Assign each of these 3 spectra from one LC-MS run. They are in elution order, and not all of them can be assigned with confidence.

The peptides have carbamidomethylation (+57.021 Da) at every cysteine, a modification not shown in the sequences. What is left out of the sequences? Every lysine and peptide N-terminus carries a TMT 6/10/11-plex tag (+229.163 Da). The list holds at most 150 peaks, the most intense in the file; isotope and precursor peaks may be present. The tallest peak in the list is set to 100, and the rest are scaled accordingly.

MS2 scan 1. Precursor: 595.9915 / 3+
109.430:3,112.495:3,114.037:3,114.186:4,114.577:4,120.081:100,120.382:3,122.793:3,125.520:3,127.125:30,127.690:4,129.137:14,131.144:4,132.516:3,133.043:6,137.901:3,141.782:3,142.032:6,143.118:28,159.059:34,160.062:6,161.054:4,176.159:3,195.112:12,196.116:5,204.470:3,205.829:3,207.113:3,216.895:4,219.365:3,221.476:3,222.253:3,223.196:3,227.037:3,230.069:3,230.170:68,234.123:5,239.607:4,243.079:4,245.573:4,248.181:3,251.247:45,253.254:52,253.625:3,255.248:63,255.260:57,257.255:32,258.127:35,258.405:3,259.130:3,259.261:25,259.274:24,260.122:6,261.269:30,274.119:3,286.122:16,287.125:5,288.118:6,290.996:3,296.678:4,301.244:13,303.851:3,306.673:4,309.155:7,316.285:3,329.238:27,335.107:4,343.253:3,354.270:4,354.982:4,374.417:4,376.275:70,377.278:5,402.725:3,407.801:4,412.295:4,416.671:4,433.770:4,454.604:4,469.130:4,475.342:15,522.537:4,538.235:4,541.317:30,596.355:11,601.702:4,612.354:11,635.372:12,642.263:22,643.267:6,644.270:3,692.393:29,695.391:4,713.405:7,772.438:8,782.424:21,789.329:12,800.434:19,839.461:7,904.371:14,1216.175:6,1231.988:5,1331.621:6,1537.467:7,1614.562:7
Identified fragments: 120.081 immonium F; 127.125 reporter ion; 129.137 reporter ion; 131.144 reporter ion; 133.043 immonium C(cam); 230.170 tag ion; 260.122 internal ATS; 288.118 internal DAT; 301.244 a(1); 329.238 b(1); 376.275 y(1); 377.278 y(1) 13C; 475.342 y(2); 541.317 b(3); 612.354 b(4); 635.372 y(3); 692.393 y(4); 695.391 b(5)-H2O; 713.405 b(5); 772.438 a(6); 782.424 b(6)-H2O; 800.434 b(6); 839.461 y(5)
Possible peptides:
#1 VPDATSFFGCVK | high
Error: -0.6 ppm
Backbone bonds with an ion: 10 of 11
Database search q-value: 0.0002
Species: Mytilus galloprovincialis

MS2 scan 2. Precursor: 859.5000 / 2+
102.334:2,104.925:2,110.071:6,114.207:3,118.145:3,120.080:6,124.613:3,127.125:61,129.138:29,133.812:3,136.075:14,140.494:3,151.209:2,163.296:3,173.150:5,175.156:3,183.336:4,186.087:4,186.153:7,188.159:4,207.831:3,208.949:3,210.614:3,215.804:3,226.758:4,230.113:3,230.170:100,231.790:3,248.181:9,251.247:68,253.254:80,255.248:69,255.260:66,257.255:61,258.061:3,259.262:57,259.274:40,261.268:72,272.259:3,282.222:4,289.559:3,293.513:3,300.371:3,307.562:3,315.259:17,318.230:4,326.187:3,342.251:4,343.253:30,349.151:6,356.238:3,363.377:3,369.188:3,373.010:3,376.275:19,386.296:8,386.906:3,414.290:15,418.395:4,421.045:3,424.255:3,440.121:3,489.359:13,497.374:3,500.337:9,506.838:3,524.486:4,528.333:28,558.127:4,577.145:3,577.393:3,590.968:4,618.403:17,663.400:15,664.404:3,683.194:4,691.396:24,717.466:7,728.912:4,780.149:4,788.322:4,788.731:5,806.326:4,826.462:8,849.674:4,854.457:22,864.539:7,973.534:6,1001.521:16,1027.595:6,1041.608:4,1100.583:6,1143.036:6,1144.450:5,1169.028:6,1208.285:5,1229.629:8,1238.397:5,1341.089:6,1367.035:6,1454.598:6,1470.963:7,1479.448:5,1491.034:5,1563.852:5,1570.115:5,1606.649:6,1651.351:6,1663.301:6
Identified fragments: 120.080 immonium F; 127.125 reporter ion; 129.138 reporter ion; 136.075 immonium Y; 230.170 tag ion; 315.259 a(1); 343.253 b(1); 349.151 internal ANY; 376.275 y(1); 386.296 a(2); 414.290 b(2); 424.255 y(5)-NH3++; 489.359 y(2); 500.337 a(3); 528.333 b(3); 618.403 y(3); 663.400 a(4); 664.404 a(4) 13C; 691.396 b(4); 717.466 y(4); 826.462 a(5); 854.457 b(5); 864.539 y(5); 973.534 a(6); 1001.521 b(6); 1027.595 y(6); 1100.583 b(7); 1229.629 b(8)
Possible peptides:
#1 LANYYFVELK | high
Error: -0.1 ppm
Backbone bonds with an ion: 9 of 9
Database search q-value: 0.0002

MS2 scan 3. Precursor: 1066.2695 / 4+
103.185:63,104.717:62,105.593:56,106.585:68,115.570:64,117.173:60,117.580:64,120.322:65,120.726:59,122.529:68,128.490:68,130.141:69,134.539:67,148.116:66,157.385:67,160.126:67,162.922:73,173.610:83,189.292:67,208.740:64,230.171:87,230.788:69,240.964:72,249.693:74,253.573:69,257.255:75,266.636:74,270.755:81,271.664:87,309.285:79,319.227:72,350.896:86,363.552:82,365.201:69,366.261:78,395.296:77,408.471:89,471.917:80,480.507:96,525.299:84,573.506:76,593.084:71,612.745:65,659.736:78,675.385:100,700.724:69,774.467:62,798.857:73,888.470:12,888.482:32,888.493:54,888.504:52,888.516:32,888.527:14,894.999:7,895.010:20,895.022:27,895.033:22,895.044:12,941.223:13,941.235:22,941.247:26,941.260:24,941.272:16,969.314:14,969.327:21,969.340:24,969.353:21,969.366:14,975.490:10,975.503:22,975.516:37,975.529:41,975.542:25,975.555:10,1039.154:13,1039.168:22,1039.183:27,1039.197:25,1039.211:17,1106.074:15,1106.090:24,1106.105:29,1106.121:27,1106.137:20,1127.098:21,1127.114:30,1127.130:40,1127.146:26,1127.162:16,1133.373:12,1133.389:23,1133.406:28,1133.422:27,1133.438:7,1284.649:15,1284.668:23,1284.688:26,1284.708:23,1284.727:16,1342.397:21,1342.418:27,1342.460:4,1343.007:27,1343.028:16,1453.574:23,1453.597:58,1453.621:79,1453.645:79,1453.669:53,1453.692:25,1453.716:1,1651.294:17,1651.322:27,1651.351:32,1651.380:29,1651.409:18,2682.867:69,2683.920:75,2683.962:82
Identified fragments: 130.141 reporter ion; 230.171 tag ion; 675.385 b(5); 774.467 b(6); 888.504 b(7); 975.529 b(8); 1453.645 y(14)
Possible peptides:
#1 LSGSTVNSPSLIISQADFADEGNYICTATNAVGMGTSQR | low

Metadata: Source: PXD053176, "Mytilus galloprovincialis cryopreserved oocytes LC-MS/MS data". Sample organism: Mytilus galloprovincialis. Digested with trypsin. Spectra from LTQ Orbitrap Elite.